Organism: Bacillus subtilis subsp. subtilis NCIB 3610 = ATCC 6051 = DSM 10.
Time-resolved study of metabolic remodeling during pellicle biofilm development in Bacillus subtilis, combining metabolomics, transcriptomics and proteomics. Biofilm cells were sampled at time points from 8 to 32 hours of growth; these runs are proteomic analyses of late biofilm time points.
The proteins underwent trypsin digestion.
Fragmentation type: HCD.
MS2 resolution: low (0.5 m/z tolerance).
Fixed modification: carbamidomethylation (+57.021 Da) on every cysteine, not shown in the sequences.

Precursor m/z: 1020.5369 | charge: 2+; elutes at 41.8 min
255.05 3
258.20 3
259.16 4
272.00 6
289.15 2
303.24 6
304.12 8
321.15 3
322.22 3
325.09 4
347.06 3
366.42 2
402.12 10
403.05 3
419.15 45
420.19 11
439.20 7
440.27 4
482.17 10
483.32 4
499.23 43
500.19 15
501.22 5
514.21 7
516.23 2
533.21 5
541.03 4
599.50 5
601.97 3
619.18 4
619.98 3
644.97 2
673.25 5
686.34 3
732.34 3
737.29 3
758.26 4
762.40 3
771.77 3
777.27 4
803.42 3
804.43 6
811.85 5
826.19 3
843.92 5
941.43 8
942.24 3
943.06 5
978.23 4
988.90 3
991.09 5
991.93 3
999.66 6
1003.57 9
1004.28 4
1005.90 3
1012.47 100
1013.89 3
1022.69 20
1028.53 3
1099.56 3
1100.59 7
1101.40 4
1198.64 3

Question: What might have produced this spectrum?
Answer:
#1 RFDLSALHSAVSAGEPLNR	99%

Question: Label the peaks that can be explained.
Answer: y2 (289.15); b2 (304.12); b3-NH3 or y3 (402.12); b3 (419.15); b3 iso1 (420.19); y4-NH3 (482.17); y4-NH3 iso1 (483.32); y4 (499.23); y4 iso1 (500.19); b4-H2O (514.21); b6-NH3 (673.25); b7 (803.42); precursor-NH3(2+) (1012.47); y11 (1100.59); y11 iso1 (1101.40)

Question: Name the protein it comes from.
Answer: Uncharacterized acyl--CoA ligase YtcI (ytcI, C0SPB0), residues 283 to 301.

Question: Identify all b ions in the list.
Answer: b2, b3 and b7.